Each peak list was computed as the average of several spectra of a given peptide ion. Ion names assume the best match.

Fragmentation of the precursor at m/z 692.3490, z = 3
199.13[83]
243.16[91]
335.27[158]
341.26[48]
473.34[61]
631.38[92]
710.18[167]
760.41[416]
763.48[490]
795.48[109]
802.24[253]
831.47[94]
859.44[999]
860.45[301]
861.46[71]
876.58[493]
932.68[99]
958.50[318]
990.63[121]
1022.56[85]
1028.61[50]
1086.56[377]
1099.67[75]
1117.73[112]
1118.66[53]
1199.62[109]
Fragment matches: y3 at 335.27 | a3 at 341.26 | b5 at 631.38 | b6 at 760.41 | y7 at 763.48 | a7 at 831.47 | b7 at 859.44 | b7 iso1 at 860.45 | y8 at 876.58 | b8 at 958.50 | b9 at 1086.56 | y10-18 at 1099.67 | y10 at 1117.73 | y10 iso1 at 1118.66 | b10 at 1199.62
Plausible peptides:
#1 RPDM[Oxidation]DEVVQLLEALDTSK 90%
Mods: oxidation on M4 | Elemental formula: C87H147N23O33S | Share of listed intensity explained: 78% | Order not fixed by the main ion series: R1-D5, E12-D15, T16-K18

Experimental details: Sampled organism(s): Zea mays. The technique used to fragment the peptides was HCD. Fragment masses are of low resolution, good to about 0.5 m/z.